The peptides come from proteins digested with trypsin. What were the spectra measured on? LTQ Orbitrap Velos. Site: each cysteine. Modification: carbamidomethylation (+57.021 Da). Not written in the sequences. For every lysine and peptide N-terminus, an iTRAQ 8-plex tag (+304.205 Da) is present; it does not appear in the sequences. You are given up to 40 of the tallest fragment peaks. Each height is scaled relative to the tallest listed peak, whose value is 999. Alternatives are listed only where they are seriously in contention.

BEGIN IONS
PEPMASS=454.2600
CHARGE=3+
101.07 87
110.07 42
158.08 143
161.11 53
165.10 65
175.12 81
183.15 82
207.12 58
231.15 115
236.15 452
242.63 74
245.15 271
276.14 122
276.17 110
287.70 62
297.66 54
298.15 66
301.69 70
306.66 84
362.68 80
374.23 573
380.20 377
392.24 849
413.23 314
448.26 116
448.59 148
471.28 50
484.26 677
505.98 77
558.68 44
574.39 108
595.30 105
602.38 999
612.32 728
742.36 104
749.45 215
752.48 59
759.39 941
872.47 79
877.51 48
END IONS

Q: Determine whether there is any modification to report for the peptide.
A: No, nothing to report.

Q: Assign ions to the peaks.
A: 602.38 [b3] | 759.39 [y6] | 392.24 [b1] | 612.32 [y5] | 484.26 [y4] | 380.20 [y6^2] | 413.23 [y3] | 749.45 [b4] | 448.59 [prec-17^3] | 276.14 [int(FQ)] | 448.26 [prec-18^3] | 276.17 [y2] | 574.39 [a3] | 595.30 [y5-17] | 742.36 [y6-17] | 101.07 [imm. Q] | 306.66 [y5^2] | 175.12 [y1] | 872.47 [y7] | 242.63 [y4^2] | 298.15 [y5-17^2] | 207.12 [y3^2] | 297.66 [y5-18^2] | 471.28 [b2-18] | 877.51 [b5] | 110.07 [imm. H]

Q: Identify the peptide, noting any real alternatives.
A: SPIFQAHTR, 99%

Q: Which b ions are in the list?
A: b1, b3, b4 and b5.

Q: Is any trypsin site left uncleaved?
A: None were missed.